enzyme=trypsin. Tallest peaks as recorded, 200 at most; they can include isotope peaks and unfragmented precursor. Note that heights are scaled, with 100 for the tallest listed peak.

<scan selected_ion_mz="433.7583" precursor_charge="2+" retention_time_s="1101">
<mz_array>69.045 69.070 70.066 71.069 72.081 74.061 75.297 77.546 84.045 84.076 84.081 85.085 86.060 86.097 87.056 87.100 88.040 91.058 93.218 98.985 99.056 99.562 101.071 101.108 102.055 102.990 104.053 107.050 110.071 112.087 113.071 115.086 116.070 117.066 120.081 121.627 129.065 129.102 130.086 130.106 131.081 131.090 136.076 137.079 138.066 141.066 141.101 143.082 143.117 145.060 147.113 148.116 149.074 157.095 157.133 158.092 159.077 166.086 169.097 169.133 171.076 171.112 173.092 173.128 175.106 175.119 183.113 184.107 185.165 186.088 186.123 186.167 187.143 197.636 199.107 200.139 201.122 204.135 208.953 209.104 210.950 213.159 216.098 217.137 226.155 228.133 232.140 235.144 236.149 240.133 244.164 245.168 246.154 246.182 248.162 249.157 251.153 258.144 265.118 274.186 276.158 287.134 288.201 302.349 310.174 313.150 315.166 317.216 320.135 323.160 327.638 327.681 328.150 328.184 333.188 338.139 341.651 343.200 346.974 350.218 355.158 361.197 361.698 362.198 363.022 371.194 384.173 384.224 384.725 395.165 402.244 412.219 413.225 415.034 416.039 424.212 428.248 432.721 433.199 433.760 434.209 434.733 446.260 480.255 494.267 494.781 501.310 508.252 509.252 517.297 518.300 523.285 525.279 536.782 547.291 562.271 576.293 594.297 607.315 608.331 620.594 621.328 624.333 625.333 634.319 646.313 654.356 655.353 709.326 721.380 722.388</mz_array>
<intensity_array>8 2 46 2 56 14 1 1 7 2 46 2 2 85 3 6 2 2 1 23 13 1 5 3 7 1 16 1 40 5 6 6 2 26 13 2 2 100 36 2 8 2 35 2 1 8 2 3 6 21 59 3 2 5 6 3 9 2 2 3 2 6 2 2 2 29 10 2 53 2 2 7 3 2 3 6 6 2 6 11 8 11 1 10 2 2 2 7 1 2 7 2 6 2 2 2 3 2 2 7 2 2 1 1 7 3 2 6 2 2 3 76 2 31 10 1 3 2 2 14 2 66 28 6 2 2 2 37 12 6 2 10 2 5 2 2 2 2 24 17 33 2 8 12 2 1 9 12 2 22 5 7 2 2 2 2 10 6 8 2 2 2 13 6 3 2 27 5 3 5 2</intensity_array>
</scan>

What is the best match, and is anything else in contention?
VLHAEGIK
P(correct): 0.99

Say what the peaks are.
72.081 [imm V], 84.045 [imm E-H2O], 84.081 [imm K-NH3], 85.085 [imm K-NH3 iso1], 86.097 [imm L/I], 87.100 [imm L/I iso1], 101.108 [imm K], 102.055 [imm E], 110.071 [imm H], 129.102 [y(1)-H2O], 130.086 [y(1)-NH3], 130.106 [y(1)-H2O iso1], 131.090 [y(1)-NH3 iso1], 147.113 [y(1)], 148.116 [y(1) iso1], 185.165 [a(2)], 186.167 [a(2) iso1], 213.159 [b(2)], 317.216 [y(3)], 327.681 [y(6)^2+], 328.184 [y(6)^2+ iso1], 350.218 [b(3)], 371.194 [internal AEGI], 384.224 [y(7)^2+], 384.725 [y(7)^2+ iso1], 395.165 [internal HAEG], 428.248 [y(4)-H2O], 433.760 [precursor^2+], 446.260 [y(4)], 517.297 [y(5)], 518.300 [y(5) iso1], 607.315 [b(6)], 654.356 [y(6)], 655.353 [y(6) iso1]

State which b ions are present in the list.
b2, b3 and b6.

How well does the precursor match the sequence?
Compared with the calculated m/z (433.7584), the error amounts to -0.1 ppm.

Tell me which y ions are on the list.
y1, y3, y4, y5, y6 and y7.